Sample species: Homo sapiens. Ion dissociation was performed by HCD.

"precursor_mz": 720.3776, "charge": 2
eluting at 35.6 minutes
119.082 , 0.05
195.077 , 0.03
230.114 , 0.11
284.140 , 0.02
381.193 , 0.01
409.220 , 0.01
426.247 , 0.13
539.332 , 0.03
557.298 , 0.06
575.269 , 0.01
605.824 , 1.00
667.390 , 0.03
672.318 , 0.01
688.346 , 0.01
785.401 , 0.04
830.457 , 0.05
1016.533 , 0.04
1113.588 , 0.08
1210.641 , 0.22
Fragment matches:
y4: 426.247
y5: 539.332
y6: 667.390
y7: 830.457
y8: 1016.533
y9: 1113.588
y9²⁺: 557.298
y10: 1210.641
y10²⁺: 605.824
b2: 230.114
y4-NH3: 409.220
int(PW): 284.140
int(PPW): 381.193
int(PPWYQ): 672.318
int(PWYQL): 688.346
int(PPWYQL): 785.401
ID: TQPPWYQLPPGR 99%
Chemical formula: C68H98N18O17
Theoretical neutral mass: 1438.7357 Da
Mass error: +3.4 ppm
Intensity explained: 95%
Bonds covered: 7 of 11
Protein: Leukocyte receptor cluster member 1 (LENG1, Q96BZ8)
Position in protein: 126-137
Species: Homo sapiens
Measured neutral mass: 1438.741 Da